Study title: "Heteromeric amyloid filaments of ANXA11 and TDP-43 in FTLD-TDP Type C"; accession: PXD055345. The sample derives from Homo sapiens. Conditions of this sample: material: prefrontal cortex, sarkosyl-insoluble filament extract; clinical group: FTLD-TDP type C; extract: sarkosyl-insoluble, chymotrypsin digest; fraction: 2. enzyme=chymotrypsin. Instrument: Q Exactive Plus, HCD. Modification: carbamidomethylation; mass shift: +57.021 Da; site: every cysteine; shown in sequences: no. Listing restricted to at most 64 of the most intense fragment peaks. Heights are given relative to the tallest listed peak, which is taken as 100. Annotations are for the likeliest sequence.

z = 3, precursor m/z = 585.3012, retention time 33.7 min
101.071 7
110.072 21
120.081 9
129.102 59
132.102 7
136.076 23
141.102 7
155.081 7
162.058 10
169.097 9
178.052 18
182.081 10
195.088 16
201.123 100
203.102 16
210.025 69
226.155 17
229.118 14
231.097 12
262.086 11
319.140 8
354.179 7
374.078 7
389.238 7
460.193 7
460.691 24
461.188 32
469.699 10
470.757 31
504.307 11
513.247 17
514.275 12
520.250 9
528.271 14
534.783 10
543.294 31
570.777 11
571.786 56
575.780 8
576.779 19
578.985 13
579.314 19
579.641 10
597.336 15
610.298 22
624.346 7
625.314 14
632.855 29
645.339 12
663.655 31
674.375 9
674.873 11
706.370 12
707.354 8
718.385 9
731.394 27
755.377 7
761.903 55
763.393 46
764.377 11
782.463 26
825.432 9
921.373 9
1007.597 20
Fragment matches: 132.10 (y1), 1007.60 (y9), 504.31 (y9++), 597.34 (y11++), 632.86 (y12++), 706.37 (y13++), 763.39 (y14++), 229.12 (b2), 624.35 (y12-NH3++), 674.38 (y13-CH4SO++), 731.39 (y14-CH4SO++), 201.12 (a2), 674.87 (y13-CH4SO++ iso1)
Candidates:
#1 DINM(+15.99)AGEPKPDRPKGL - probable, 90%
Molecular formula: C74H124N22O25S; Calculated mass: 1752.8829 Da; Intensity explained: 26%; Backbone bonds with an ion: 6 of 15; Protein match: RNA-binding protein Raly (RALY, Q9UKM9); Protein positions: 86-101; Protein's organism: Homo sapiens